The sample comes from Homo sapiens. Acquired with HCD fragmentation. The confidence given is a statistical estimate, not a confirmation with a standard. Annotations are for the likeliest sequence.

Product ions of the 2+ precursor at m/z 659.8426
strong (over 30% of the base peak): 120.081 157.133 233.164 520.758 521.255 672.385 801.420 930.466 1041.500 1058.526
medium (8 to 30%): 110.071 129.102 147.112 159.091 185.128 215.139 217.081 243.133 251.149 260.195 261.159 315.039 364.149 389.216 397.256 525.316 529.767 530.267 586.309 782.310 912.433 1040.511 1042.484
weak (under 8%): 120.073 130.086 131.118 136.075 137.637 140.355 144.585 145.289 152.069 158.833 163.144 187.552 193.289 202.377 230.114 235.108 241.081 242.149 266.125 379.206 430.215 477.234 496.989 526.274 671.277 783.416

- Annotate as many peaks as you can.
  - 147.112: y1
- 260.195: y2
- 397.256: y3
- 525.316: y4
- 672.385: y5
- 801.420: y6
- 930.466: y7
- 1058.526: y8
- 529.767: y8^2+
- 586.309: y9^2+
- 261.159: b2
- 389.216: b3
- 129.102: y1-18
- 130.086: y1-17
- 783.416: y6-18
- 1040.511: y8-18
- 1041.500: y8-17
- 520.758: y8-18^2+
- 521.255: y8-17^2+
- 233.164: a2
- 242.149: internal-IQ
- 251.149: internal-HL
- 266.125: internal-QH
- 379.206: internal-QHL
- 526.274: internal-FQHL
- 110.071: immonium H
- 120.081: immonium F
- 530.267: y8^2+ isotope

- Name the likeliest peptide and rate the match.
  FIQEEFQHLK, secure, 99%

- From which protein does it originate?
  Tafazzin (TAFAZZIN, Q16635), residues 239 to 248.

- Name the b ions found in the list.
  b2 and b3.